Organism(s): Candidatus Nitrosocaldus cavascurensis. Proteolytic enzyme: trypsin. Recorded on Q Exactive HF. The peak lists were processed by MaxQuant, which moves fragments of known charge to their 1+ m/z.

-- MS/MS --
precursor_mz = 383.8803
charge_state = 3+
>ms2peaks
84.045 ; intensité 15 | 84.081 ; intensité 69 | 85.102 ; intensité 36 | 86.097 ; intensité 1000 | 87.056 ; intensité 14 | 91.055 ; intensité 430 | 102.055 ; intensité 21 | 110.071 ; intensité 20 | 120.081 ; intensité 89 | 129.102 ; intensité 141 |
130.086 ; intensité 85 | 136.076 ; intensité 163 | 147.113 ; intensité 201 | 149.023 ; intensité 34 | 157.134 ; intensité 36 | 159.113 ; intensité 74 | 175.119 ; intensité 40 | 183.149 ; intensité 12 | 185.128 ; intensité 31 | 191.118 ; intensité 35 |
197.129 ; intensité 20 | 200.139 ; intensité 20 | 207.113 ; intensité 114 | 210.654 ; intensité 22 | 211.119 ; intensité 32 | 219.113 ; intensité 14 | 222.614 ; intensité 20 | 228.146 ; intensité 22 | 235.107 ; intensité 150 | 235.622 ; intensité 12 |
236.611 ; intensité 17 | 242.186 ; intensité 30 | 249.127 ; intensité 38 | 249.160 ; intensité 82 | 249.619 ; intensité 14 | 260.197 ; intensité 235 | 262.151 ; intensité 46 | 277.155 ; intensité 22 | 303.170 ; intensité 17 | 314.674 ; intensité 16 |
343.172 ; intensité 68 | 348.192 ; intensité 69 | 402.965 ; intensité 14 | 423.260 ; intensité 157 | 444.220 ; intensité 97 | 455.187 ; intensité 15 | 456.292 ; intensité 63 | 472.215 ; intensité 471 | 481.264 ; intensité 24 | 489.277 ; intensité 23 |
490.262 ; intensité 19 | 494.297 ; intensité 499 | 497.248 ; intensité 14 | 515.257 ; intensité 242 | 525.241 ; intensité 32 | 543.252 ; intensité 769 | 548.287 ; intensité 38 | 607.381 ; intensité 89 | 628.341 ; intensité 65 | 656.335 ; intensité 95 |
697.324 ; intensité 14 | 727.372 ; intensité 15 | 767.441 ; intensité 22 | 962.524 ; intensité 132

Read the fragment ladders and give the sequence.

Precursor m/z = 383.8803, charge = 3+, neutral mass = 1148.619 Da.

Starting from water plus a proton (19.018), the y series reads from the C-terminus:
y1 147.113: +128.095 = K
y2 260.197: +113.084 = L/I
y3 423.260: +163.063 = Y
y4 494.297: +71.037 = A
y5 607.381: +113.084 = L/I
Final y -> MH+: 542.25 = unidentified residues

b ions: N-terminus first, starting mass one proton (1.007):
b2 228.146: +227.139 = maybe A + R, or L/I + N, or Q + V; order not shown
b3 343.172: +115.026 = D
b4 472.215: +129.043 = E
b5 543.252: +71.037 = A
b6 656.335: +113.083 = L/I
b7 727.372: +71.037 = A
End of the b ladder to MH+ - H2O: 404.24 = unidentified residues

That gives [gap 227.139]DEALAYLK; these steps do not settle the rest. L stands for leucine or isoleucine, which have the same mass.

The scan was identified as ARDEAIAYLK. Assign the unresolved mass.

Gap 227.139 -> AR (227.138)
Calculated mass 1148.619 Da; observed 1148.619 Da.

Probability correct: 0.99
Annotated peaks:
- 84.045: imm E-H2O
- 84.081: imm K-NH3
- 86.097: imm L/I
- 102.055: imm E
- 129.102: y1-H2O
- 130.086: y1-NH3
- 136.076: imm Y
- 147.113: y1
- 157.134: int(AI-CO)
- 185.128: int(AI)
- 207.113: int(AY-CO)
- 211.119: b2-NH3
- 228.146: b2
- 235.107: int(AY)
- 236.611: b4²⁺
- 242.186: y2-H2O
- 249.160: int(YL-CO)
- 260.197: y2
- 277.155: int(YL)
- 343.172: b3
- 348.192: int(IAY)
- 423.260: y3
- 444.220: a4
- 455.187: b4-NH3
- 472.215: b4
- 494.297: y4
- 515.257: a5
- 525.241: b5-H2O
- 543.252: b5
- 607.381: y5
- 628.341: a6
- 656.335: b6
- 727.372: b7